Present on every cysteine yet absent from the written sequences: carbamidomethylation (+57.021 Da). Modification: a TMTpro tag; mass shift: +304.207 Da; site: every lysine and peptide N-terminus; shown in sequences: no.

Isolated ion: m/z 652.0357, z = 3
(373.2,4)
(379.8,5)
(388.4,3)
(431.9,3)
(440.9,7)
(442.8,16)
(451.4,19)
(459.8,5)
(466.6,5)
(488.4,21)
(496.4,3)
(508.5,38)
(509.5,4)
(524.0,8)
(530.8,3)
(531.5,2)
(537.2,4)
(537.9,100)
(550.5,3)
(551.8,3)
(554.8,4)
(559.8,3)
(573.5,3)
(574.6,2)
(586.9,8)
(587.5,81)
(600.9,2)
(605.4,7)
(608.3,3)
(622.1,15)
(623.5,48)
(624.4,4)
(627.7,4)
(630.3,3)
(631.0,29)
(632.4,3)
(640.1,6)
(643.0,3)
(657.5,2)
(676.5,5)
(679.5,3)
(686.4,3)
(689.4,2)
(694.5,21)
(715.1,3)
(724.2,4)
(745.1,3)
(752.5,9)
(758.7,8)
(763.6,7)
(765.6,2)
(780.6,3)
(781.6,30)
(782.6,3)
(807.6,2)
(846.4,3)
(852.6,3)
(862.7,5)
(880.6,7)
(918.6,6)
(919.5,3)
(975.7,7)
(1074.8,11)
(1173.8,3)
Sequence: PATALCGVVSADGK
Estimated confidence: confident, 99%
Chemical formula: C72[13C]14H146N18[15N]4O26S | Error: +0.1 ppm | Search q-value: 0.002 | Source protein: Sister chromatid cohesion protein PDS5 homolog A (PDS5A, Q29RF7) | Protein positions: 9-22 | Taxon: Homo sapiens | Measured neutral mass: 1953.085 Da | Residues whose order the peaks leave open: P1-L5
Interpreted peaks:
537.9 → b8++
587.5 → b9++
623.5 → y3
508.5 → y2
781.6 → y5
631.0 → b10++
694.5 → y4
488.4 → b7++
451.4 → y1
622.1 → b10-H2O++
1074.8 → b8
752.5 → b13++
758.7 → b5
763.6 → y5-H2O
880.6 → y6
975.7 → b7
918.6 → b6
676.5 → y4-H2O
624.4 → y3 13C
509.5 → y2 13C
1173.8 → b9
919.5 → b6 13C
782.6 → y5 13C

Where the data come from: Source organism: Homo sapiens. Sample details: strain: HEK293T; material: cell lysate, soluble fraction after heating; treatment: thermal gradient 42-62 °C (PISA). The proteins underwent trypsin digestion. Precursors were fragmented using CID; instrument: Orbitrap Eclipse. Fragment masses are of low resolution, good to about 0.5 m/z.